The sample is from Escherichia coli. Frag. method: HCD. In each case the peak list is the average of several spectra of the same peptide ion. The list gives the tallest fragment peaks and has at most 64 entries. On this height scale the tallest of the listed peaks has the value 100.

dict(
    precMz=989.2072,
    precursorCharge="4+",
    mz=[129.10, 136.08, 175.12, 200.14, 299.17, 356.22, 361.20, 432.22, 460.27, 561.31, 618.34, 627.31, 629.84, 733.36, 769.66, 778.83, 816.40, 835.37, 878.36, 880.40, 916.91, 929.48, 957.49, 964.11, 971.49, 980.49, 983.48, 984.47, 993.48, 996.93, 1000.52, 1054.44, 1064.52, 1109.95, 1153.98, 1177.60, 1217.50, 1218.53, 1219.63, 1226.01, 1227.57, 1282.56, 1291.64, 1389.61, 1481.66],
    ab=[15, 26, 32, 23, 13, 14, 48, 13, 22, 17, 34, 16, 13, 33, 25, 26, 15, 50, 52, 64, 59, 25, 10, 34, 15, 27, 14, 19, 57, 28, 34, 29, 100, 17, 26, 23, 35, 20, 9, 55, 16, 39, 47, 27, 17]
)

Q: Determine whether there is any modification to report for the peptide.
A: Yes. Modification(s): carbamidomethylation on C16 and oxidation on M28.

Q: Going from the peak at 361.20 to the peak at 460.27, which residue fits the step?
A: Observed difference: 99.07. Matching residue: valine (V). Residue mass: 99.07.

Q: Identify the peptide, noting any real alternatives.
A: QDRDTFDPTHDLDLYC[Carbamidomethyl]DQASGLVNIAIM[Oxidation]DGTVWR (confidence 0.99)

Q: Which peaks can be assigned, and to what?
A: 136.08 (Y immonium) | 175.12 (y(1)) | 299.17 (NIA internal) | 361.20 (y(2)) | 460.27 (y(3)) | 618.34 (y(5)) | 733.36 (y(6)) | 769.66 (b(19)(3+)) | 778.83 (b(13)(2+)) | 816.40 (y(7)-CH4SO) | 835.37 (b(14)(2+)) | 878.36 (b(7)) | 880.40 (y(7)) | 916.91 (b(15)(2+)) | 929.48 (y(8)-CH4SO) | 964.11 (b(25)(3+)) | 993.48 (y(8)) | 996.93 (b(16)(2+)) | 1000.52 (y(9)-CH4SO) | 1054.44 (b(17)(2+)) | 1064.52 (y(9)) | 1109.95 (b(18)-NH3(2+)) | 1153.98 (b(19)(2+)) | 1177.60 (y(10)) | 1217.50 (b(21)-NH3(2+)) | 1226.01 (b(21)(2+)) | 1282.56 (b(22)(2+)) | 1291.64 (y(11))